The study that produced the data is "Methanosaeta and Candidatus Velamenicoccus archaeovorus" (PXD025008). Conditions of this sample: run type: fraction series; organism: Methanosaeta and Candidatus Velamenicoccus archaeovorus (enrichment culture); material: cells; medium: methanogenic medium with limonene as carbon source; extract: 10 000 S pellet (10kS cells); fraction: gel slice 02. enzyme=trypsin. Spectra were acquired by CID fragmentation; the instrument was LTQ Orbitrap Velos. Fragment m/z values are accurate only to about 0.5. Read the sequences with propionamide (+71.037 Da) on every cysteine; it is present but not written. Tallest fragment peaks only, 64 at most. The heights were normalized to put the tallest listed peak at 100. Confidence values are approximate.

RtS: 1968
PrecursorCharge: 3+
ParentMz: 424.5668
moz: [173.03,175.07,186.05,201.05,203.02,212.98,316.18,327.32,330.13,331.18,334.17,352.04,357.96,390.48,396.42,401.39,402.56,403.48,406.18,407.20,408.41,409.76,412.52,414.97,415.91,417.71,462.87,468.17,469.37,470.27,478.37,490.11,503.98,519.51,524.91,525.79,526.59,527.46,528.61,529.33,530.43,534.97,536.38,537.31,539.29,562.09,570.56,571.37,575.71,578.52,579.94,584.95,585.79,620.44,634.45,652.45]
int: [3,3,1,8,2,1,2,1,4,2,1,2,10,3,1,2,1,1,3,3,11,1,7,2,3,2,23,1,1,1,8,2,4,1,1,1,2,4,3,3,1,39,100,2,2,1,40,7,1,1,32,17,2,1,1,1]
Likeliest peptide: LSFSGQIAHGVR, confident, 99%
Mods: none | Elemental formula: C56H90N18O16 | Error: +0.3 ppm | Bonds covered: 4 of 11 | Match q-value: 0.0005 | Neutral mass: 1270.679 Da | Order taken from the database: S4-V11
Ions assigned: 175.07 y1; 462.87 y9++; 536.38 y10++; 357.96 y10+++; 579.94 y11++; 201.05 b2; 330.13 b3-H2O; 173.03 a2